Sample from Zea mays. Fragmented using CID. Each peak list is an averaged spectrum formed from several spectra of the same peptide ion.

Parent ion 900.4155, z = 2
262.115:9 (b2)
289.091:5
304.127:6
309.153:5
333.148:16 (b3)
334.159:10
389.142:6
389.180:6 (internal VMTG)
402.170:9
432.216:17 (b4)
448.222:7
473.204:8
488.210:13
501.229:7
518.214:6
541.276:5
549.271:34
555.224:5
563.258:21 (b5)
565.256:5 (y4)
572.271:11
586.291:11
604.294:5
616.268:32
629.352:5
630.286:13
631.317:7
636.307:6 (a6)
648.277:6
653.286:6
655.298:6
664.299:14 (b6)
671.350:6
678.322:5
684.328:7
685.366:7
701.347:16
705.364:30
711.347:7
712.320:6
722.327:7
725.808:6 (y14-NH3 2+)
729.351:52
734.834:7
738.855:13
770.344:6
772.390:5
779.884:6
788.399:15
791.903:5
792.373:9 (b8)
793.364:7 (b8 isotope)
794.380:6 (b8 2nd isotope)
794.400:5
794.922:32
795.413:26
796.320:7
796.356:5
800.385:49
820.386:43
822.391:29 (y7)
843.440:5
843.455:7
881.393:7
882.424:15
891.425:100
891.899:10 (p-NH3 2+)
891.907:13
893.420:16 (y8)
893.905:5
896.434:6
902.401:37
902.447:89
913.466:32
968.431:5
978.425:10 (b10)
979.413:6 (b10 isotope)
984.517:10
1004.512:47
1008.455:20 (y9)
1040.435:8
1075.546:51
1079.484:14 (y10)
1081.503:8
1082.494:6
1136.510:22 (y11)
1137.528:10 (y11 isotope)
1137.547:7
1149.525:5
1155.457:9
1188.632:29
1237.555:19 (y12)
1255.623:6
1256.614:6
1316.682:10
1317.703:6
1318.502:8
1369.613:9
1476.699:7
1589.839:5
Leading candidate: NFAVMTGAN[Deamidated]AGISC[Carbamidomethyl]VMR
Confidence: very high, 99%
Backbone bonds with an ion: 10 of 16
Order taken from the database: N1-F2, G11-S13, C14-R17